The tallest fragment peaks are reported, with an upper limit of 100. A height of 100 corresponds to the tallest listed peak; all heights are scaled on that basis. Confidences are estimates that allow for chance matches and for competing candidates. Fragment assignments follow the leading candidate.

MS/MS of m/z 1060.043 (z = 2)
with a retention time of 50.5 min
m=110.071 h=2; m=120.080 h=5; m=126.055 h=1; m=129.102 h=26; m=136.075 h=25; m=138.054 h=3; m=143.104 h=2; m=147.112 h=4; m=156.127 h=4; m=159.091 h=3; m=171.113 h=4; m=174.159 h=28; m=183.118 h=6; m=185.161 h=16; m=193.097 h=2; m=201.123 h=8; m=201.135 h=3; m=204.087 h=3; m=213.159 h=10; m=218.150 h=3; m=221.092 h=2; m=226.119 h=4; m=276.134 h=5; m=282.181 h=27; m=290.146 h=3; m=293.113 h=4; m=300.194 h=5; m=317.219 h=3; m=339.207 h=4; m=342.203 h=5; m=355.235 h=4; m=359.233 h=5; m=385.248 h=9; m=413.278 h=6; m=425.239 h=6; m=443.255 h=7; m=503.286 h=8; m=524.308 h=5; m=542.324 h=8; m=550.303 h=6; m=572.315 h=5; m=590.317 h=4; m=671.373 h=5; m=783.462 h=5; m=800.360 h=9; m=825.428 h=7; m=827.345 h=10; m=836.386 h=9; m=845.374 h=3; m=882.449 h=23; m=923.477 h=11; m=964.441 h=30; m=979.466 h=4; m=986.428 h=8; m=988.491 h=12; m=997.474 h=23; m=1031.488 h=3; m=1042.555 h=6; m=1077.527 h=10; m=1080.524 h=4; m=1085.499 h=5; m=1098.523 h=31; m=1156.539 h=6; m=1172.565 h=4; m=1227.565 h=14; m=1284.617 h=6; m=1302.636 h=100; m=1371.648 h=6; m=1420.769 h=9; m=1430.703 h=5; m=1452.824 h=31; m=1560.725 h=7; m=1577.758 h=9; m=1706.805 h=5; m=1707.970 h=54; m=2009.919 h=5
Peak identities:
| m/z | ion |
|---|---|
| 147.112 | y1 |
| 218.150 | y2 |
| 317.219 | y3 |
| 503.286 | y5 |
| 836.386 | y8 |
| 964.441 | y10 |
| 1077.527 | y11 |
| 1302.636 | y13 |
| 1430.703 | y14 |
| 1577.758 | y15 |
| 1706.805 | y16 |
| 201.123 | b2 |
| 300.194 | b3 |
| 413.278 | b4 |
| 542.324 | b5 |
| 1042.555 | b9 |
| 129.102 | y1-H2O |
| 1284.617 | y13-H2O |
| 1560.725 | y15-NH3 |
| 282.181 | b3-H2O |
| 524.308 | b5-H2O |
| 671.373 | b6-H2O |
| 342.203 | int(VIE) |
| 120.080 | imm. F |
Proposed peptides: {"VTVIEFQPQIGASMDGEVAK": 0.99}
Molecular formula: C93H151N23O31S; Cleavages seen: 13 of 19; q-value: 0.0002; Precursor neutral mass: 2118.071 Da; Order taken from the database: V1-T2, P8-Q9, G11-A12, S13-D15, G16-E17

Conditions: Digestion enzyme: trypsin.